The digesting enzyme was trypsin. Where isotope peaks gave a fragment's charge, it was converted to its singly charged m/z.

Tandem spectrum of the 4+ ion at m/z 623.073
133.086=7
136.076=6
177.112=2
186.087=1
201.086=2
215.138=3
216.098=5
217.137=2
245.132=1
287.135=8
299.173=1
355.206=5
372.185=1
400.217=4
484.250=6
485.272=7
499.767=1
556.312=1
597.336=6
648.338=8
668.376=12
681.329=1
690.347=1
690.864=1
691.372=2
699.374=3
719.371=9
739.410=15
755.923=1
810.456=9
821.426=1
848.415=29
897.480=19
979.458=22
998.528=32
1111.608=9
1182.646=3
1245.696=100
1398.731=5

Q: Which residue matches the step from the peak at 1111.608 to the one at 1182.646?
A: The gap comes to 71.038. The residue that fits is alanine (A), residue mass 71.037.

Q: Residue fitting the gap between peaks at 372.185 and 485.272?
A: Taking the difference yields 113.087, in agreement with leucine or isoleucine (L/I), residue mass 113.084.

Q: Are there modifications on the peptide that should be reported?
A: None to report.

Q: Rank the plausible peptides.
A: KDQIYAEMLTNALTSAAAIEHAK
Est. probability: 99%

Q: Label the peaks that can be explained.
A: 136.076 = imm(Y), 186.087 = NA internal, 201.086 = AE internal, 215.138 = LT internal, 216.098 = TN internal, 217.137 = ML-CO internal, 245.132 = ML internal, 287.135 = TNA internal, 299.173 = y5^2+, 355.206 = y3, 372.185 = b3, 400.217 = LTNA internal, 484.250 = y4, 485.272 = b4, 499.767 = y10^2+, 556.312 = y11^2+, 597.336 = y5, 648.338 = b5, 668.376 = y6, 681.329 = b12-NH3^2+, 690.864 = y14-NH3^2+, 699.374 = y14^2+, 719.371 = b6, 739.410 = y7, 755.923 = y15^2+, 810.456 = y8, 821.426 = y16^2+, 848.415 = b7, 897.480 = y9, 979.458 = b8, 998.528 = y10, 1111.608 = y11, 1182.646 = y12

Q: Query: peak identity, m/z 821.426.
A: m/z 821.426 is due to y16^2+, that is, the last 16 residues (MLTNALTSAAAIEHAK), charge 2+.

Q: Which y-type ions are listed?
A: y3, y4, y5, y6, y7, y8, y9, y10, y11, y12, y14, y15 and y16.

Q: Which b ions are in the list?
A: b3, b4, b5, b6, b7 and b8.